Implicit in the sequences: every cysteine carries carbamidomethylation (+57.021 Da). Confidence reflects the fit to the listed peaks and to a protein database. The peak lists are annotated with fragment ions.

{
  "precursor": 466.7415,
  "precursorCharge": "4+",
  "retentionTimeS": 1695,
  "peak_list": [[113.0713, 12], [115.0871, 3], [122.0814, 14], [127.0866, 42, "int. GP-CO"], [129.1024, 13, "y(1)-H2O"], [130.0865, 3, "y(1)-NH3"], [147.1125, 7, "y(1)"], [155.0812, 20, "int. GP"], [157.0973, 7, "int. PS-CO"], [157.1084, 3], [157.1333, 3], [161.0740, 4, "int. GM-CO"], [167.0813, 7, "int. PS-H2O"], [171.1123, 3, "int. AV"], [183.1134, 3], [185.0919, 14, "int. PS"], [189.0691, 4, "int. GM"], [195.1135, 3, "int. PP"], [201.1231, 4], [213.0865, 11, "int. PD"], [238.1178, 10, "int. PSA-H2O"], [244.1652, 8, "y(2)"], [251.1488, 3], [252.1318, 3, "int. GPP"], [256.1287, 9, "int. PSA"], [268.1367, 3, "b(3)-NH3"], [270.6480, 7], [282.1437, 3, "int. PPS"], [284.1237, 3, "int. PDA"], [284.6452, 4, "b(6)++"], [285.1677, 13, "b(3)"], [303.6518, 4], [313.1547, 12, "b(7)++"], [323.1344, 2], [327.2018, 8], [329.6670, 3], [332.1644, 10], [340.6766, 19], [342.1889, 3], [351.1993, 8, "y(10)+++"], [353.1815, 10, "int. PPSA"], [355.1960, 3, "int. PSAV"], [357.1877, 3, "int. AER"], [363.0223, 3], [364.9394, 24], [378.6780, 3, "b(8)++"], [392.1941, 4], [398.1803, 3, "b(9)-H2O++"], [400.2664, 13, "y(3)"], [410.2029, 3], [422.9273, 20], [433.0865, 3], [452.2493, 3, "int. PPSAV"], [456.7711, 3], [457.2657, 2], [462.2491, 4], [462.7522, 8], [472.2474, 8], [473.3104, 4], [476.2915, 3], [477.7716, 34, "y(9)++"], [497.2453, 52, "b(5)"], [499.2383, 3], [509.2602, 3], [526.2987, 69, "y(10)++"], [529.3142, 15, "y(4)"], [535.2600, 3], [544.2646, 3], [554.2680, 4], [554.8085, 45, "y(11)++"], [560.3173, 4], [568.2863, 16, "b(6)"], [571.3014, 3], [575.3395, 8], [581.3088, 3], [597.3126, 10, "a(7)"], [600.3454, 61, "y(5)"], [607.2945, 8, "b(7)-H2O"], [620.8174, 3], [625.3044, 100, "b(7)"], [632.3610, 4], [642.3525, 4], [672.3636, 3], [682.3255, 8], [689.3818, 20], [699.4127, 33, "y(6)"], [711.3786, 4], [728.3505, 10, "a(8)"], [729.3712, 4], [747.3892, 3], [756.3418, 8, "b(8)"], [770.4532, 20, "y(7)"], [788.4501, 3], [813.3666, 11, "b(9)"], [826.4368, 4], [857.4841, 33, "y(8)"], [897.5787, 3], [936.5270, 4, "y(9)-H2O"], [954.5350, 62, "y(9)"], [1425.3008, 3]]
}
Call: GARPDAGMGPPSAVAERPK (prob. 99%)
PTMs: none; Elemental formula: C78H130N26O25S; Monoisotopic mass: 1862.9421 Da; Error: -2.8 ppm; Explained intensity: 74%; Neutral mass: 1862.937 Da; Order not fixed by the main ion series: G1-R3, P4-D5

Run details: Sample from Homo sapiens. Fragmentation: HCD.